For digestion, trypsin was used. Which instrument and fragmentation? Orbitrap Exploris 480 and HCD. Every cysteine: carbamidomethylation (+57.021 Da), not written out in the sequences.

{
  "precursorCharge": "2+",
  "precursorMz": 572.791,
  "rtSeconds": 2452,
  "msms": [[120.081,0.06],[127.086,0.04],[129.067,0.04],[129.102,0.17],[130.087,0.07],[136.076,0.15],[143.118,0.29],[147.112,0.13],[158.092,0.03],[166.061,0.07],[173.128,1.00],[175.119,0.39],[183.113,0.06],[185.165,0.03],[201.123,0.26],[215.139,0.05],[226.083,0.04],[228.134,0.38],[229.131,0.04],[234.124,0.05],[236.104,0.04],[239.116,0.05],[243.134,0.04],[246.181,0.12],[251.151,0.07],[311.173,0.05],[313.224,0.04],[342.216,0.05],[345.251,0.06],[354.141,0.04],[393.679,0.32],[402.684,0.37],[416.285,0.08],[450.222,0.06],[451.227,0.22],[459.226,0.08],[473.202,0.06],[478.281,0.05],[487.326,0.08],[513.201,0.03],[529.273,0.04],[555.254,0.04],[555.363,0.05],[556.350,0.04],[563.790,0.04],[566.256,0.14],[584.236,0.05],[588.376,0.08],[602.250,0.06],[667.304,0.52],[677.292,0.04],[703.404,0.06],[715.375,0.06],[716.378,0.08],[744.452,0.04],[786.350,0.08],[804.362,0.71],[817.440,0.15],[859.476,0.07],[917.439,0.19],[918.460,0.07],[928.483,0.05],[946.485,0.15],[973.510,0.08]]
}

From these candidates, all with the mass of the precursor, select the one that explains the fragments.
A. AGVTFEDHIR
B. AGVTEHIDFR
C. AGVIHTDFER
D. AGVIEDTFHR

AGVIHTDFER, listed as C. Looking at matched b and y ions, we get 5 for A, 5 for B, 11 for C and 7 for D.

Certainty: 99%
Peak identities: Imm-F (120.081), b2 (129.067), y1-NH3 (158.092), y1 (175.119), b3 (228.134), internal HT (239.116), internal IH (251.151), internal HTD (354.141), y6-H2O(2+) (393.679), y6(2+) (402.684), y7-H2O(2+) (450.222), y3 (451.227), y7(2+) (459.226), b5 (478.281), prec-H2O(2+) (563.790), y4 (566.256), y5 (667.304), y6-H2O (786.350), y6 (804.362), y7 (917.439)